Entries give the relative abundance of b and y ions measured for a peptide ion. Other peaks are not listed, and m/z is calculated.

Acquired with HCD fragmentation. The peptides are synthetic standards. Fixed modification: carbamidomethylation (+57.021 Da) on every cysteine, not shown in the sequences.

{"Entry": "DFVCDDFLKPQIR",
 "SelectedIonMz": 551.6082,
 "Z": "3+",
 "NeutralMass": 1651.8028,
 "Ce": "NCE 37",
 "peaks": [[175.119,12,"y1"],[263.103,32,"b2"],[321.208,2,"y5^2"],[451.285,5,"y7^2"],[508.798,8,"y8^2"],[513.314,100,"y4"],[566.311,9,"y9^2"],[637.229,2,"b5"],[641.409,35,"y5"],[646.327,29,"y10^2"],[695.861,7,"y11^2"],[754.493,27,"y6"],[901.562,15,"y7"],[1016.589,11,"y8"],[1131.616,15,"y9"],[1291.646,3,"y10"]]}

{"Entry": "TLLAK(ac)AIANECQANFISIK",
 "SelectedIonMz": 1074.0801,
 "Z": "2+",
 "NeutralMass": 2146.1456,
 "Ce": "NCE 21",
 "peaks": [[147.113,9,"y1"],[215.139,4,"b2"],[260.197,12,"y2"],[328.223,10,"b3"],[347.229,100,"y3"],[399.260,7,"b4"],[460.313,23,"y4"],[569.366,23,"b5"],[607.381,18,"y5"],[640.403,50,"b6"],[721.424,19,"y6"],[753.487,46,"b7"],[792.461,16,"y7"],[824.524,30,"b8"],[844.427,15,"b15^2"],[874.954,16,"y15^2"],[900.969,9,"b16^2"],[910.472,24,"y16^2"],[920.520,13,"y8"],[938.567,11,"b9"],[967.014,16,"y17^2"],[1001.027,2,"b18^2"],[1067.609,25,"b10"],[1080.551,39,"y9"],[1209.593,26,"y10"],[1227.640,3,"b11"],[1323.636,70,"y11"],[1355.699,3,"b12"],[1394.673,94,"y12"],[1426.736,11,"b13"],[1507.757,38,"y13"],[1540.779,8,"b14"],[1578.794,37,"y14"],[1748.900,8,"y15"],[1800.931,22,"b16"],[1887.963,2,"b17"]]}

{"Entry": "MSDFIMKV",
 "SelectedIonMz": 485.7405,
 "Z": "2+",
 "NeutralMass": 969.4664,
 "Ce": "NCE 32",
 "peaks": [[118.086,30,"y1"],[219.080,27,"b2"],[246.181,82,"y2"],[334.107,29,"b3"],[377.222,61,"y3"],[481.175,13,"b4"],[490.306,22,"y4"],[594.259,14,"b5"],[637.374,27,"y5"],[752.401,30,"y6"],[839.433,100,"y7"],[853.395,9,"b7"]]}

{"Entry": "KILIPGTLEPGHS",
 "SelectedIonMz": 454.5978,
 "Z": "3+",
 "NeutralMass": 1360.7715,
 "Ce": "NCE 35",
 "peaks": [[106.050,5,"y1"],[199.095,15,"y4^2"],[242.186,3,"b2"],[243.109,31,"y2"],[300.130,17,"y3"],[355.270,10,"b3"],[362.242,2,"b7^2"],[397.183,100,"y4"],[447.719,3,"y9^2"],[468.354,36,"b4"],[526.226,11,"y5"],[622.429,10,"b6"],[639.310,4,"y6"],[723.476,12,"b7"],[797.379,2,"y8"],[836.560,3,"b8"]]}

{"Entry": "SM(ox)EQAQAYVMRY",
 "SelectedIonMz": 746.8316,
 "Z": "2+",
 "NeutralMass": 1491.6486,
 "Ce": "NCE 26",
 "peaks": [[182.081,2,"y1"],[235.075,65,"b2"],[338.182,26,"y2"],[364.117,31,"b3"],[465.729,1,"y7^2"],[469.223,51,"y3"],[492.176,33,"b4"],[563.213,33,"b5"],[565.277,2,"y9^2"],[568.291,60,"y4"],[629.798,3,"y10^2"],[656.295,13,"b11^2"],[691.272,10,"b6"],[703.316,4,"y11^2"],[731.354,68,"y5"],[762.309,19,"b7"],[802.392,86,"y6"],[925.372,12,"b8"],[930.450,89,"y7"],[1001.487,100,"y8"],[1024.440,9,"b9"],[1129.546,45,"y9"],[1155.481,3,"b10"],[1258.589,75,"y10"]]}

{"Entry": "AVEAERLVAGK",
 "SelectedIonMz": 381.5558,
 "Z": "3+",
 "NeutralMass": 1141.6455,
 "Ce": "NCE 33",
 "peaks": [[147.113,72,"y1"],[171.113,47,"b2"],[204.134,100,"y2"],[244.166,1,"y5^2"],[275.171,67,"y3"],[300.155,7,"b3"],[322.216,5,"y6^2"],[374.240,12,"y4"],[386.737,7,"y7^2"],[422.256,45,"y8^2"],[470.267,5,"b9^2"],[486.777,70,"y9^2"],[536.311,8,"y10^2"],[643.425,10,"y6"],[769.420,45,"b7"],[772.468,21,"y7"],[843.505,35,"y8"],[868.489,4,"b8"],[972.547,12,"y9"]]}